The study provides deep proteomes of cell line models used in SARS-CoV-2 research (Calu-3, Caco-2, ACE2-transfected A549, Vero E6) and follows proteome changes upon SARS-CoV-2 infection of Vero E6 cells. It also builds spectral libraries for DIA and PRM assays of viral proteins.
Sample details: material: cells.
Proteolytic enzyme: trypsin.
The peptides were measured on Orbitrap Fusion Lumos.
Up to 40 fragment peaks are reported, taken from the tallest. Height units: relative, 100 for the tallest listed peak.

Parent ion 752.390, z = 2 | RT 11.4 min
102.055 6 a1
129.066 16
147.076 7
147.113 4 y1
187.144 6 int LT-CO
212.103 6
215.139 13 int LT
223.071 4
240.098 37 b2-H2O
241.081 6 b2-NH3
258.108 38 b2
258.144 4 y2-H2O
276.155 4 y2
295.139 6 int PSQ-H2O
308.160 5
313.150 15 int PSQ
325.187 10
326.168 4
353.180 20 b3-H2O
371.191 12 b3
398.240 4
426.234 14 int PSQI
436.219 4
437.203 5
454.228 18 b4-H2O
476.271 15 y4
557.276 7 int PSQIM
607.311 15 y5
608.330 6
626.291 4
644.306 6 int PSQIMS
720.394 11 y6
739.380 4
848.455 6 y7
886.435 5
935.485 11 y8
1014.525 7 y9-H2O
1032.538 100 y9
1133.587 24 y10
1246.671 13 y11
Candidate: EQLTPSQIMSLEK, probability 0.99
Modified residues: none
Chemical formula: C64H110N16O23S
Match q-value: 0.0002
Measured neutral mass: 1502.765 Da
Order not fixed by the main ion series: E1-Q2, S10-L11